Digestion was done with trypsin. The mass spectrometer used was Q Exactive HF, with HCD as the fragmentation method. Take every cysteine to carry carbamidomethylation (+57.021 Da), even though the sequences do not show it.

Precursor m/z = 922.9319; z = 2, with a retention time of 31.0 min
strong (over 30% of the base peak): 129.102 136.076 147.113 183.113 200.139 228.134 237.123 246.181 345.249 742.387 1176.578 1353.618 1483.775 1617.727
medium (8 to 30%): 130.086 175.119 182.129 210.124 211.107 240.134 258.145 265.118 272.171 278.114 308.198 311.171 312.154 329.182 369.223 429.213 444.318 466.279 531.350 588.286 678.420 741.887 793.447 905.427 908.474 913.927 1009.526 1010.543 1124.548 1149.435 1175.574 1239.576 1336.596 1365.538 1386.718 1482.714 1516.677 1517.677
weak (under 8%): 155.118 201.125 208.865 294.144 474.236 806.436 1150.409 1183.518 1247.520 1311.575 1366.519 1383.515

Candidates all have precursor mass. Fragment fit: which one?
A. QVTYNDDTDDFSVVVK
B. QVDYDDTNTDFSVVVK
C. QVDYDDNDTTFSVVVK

Best fit: A
Matching the b and y ions to the spectrum gives 16 for A, 9 for B and 8 for C.

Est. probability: 0.99
Peak assignments:
200.139	a2
136.076	immonium Y
129.102	y1-H2O
1353.618	y12
228.134	b2
183.113	internal VT-H2O
1617.727	y14
237.123	internal TY-CO
345.249	y3
147.113	y1
246.181	y2
1239.576	y11
312.154	b3-NH3
1124.548	y10
311.171	b3-H2O
329.182	b3
1009.526	y9
678.420	y6
913.927	p-H2O 2+
1517.677	y13 isotope
1516.677	y13
531.350	y5
908.474	y8
793.447	y7
265.118	internal TY
210.124	b2-H2O
444.318	y4
1336.596	y12-NH3
130.086	y1-NH3
211.107	b2-NH3
278.114	internal YN
1149.435	b10-H2O
474.236	b4-H2O
201.125	internal VT
1150.409	b10-NH3